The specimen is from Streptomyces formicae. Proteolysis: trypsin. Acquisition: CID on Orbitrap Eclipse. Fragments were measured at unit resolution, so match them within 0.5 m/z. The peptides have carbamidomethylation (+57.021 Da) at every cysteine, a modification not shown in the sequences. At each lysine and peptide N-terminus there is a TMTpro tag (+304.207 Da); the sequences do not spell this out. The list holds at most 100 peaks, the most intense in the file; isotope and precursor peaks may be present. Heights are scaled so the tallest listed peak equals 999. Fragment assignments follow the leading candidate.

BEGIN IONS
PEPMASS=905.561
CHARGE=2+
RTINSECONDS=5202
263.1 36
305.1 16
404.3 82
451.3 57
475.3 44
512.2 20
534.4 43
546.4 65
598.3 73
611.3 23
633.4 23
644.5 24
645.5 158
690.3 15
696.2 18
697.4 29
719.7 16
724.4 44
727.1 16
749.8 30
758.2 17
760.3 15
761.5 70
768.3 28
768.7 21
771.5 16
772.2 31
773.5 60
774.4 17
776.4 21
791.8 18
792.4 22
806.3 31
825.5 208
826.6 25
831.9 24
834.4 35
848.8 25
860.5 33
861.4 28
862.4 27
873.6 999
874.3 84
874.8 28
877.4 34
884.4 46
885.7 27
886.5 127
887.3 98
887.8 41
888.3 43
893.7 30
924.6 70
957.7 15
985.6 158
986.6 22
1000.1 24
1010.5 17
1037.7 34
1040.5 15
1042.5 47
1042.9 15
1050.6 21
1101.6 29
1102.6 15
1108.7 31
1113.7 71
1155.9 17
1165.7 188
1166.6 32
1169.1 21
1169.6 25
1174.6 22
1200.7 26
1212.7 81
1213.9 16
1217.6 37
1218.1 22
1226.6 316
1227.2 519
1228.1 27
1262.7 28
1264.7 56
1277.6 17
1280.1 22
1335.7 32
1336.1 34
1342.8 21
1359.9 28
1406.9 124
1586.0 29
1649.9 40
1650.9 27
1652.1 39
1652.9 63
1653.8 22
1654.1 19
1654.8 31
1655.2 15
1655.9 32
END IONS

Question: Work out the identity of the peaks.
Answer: y1 +K 451.3, y2 +M[Oxidation] 598.3, y3 +V 697.4, y4 +A 768.3, y5 +G 825.5, y6 +V 924.6, y7 +L 1037.7, y8 +A 1108.7, y9 +G 1165.7, y10 +V 1264.7, y11 +A 1335.7, y12 +A 1406.9, b1 +V 404.3, b2 +A 475.3, b3 +A 546.4, b4 +V 645.5, b6 +GA 773.5, b7 +L 886.5, b8 +V 985.6, b9 +G 1042.5, b10 +A 1113.7, b11 +V 1212.7, b12 +M[Oxidation] 1359.9, b6 M+1 774.4, y5 M+1 826.6, b8 M+1 986.6, y9 M+1 1166.6, b11 M+1 1213.9

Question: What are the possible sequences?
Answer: VAAVGALVGAVM[Oxidation]K - 0.99

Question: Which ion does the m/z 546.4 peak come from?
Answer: The signal at m/z 546.4 corresponds to b3, namely the first 3 residues (VAA), charge 1+.

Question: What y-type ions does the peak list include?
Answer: y1, y2, y3, y4, y5, y6, y7, y8, y9, y10, y11 and y12.